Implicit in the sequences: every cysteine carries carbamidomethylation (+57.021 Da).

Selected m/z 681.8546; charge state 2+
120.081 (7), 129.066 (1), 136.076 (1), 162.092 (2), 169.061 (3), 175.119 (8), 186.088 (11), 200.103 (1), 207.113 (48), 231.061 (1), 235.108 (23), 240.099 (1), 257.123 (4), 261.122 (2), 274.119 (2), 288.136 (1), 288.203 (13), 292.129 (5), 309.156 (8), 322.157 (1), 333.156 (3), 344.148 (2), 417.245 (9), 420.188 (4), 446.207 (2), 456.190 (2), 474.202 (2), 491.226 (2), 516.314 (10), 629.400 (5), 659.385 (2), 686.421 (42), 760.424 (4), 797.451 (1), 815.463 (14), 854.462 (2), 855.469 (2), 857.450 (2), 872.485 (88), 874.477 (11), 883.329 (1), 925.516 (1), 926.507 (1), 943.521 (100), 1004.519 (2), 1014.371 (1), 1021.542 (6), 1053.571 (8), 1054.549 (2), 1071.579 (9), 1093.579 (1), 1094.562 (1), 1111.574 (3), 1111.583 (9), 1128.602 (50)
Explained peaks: 120.081 = imm F, 129.066 = AG internal, 175.119 = y1, 186.088 = GQ internal, 200.103 = QA internal, 207.113 = a2, 235.108 = b2, 257.123 = GQA internal, 274.119 = b3-H2O, 288.203 = y2, 292.129 = b3, 333.156 = FGQ internal, 417.245 = y3, 420.188 = b4, 474.202 = b5-NH3, 491.226 = b5, 516.314 = y4, 629.400 = y5, 686.421 = y6, 797.451 = y7-H2O, 815.463 = y7, 872.485 = y8, 925.516 = y9-H2O, 943.521 = y9, 1053.571 = y10-H2O, 1054.549 = y10-NH3, 1071.579 = y10, 1111.574 = y11-NH3, 1128.602 = y11
Possible identities:
* SFGQAGEGLVELR (0.99)
PTMs: none | Precursor error: +0.5 ppm | Neutral mass: 1361.695 Da | Stretches of unproven order: S1-F2

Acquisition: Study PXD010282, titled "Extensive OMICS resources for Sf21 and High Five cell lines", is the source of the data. Species in the dataset: Spodoptera frugiperda and Trichoplusia ni. Experimental condition: strain: High Five; material: cells; extract: tryptic peptides, high pH reversed-phase prefractionated; method: MaxQuant Andromeda peak list, HCD FTMS. Digestion: trypsin. Fragment m/z values are singly charged equivalents where a charge could be assigned, and as recorded otherwise.